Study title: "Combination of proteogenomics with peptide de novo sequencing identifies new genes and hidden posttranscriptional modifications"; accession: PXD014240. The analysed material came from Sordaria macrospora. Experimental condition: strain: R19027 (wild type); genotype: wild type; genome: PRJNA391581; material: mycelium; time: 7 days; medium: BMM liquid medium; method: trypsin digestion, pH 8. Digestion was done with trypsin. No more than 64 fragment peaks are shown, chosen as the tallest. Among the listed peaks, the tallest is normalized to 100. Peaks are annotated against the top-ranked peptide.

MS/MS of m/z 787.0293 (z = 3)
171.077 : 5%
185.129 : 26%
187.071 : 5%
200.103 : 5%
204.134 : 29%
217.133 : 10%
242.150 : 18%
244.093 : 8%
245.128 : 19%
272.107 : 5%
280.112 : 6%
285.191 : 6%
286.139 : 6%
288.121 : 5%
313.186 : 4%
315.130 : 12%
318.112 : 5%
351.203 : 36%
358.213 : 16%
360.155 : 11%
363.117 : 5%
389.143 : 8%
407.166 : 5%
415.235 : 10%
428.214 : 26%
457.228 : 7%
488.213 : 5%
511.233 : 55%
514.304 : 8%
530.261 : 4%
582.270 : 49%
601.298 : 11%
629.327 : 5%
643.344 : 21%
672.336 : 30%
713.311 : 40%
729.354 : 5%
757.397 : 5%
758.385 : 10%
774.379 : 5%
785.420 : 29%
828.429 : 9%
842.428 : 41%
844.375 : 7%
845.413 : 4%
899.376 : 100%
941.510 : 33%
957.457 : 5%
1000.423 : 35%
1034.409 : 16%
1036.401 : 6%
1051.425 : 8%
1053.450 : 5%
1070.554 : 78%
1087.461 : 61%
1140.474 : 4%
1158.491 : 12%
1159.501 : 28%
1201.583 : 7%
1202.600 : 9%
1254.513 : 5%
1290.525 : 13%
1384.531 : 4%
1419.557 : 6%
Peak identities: 204.13 y2 +GK, 351.20 y3 +F, 511.23 y4 +C[Carbamidomethyl], 582.27 y5 +A, 713.31 y6 +M, 899.38 y8 +GE, 1000.42 y9 +T, 1087.46 y10 +S, 1158.49 y11 +A, 844.38 y16++, 185.13 b2 +LA, 242.15 b3 +G, 313.19 b4 +A, 428.21 b5 +D, 672.34 b7 +PF, 785.42 b8 +L, 941.51 b10 +GV, 1070.55 b11 +E, 1201.58 b12 +M, 1140.47 y11-H2O, 285.19 a4, 187.07 AD internal, 200.10 AGA internal, 217.13 PF-CO internal, 244.09 GAD internal, 245.13 PF internal, 286.14 GVE internal, 288.12 TGE internal, 315.13 AGAD internal, 318.11 GEM internal, 358.21 PFL internal, 360.16 DPF internal, 363.12 MAC[Carbamidomethyl] internal, 415.24 PFLG internal, 514.30 PFLGV internal, 643.34 PFLGVE internal
Match: LAGADPFLGVEMASTGEMAC[Carbamidomethyl]FGK
Conf.: near certain, 99%
Modifications: carbamidomethylation on C20; Elemental formula: C102H159N25O33S3; Error: -1.4 ppm; Observed mass: 2358.066 Da; Residues the ladder does not order: L1-A2, P6-F7, G9-V10, G16-E17, G22-K23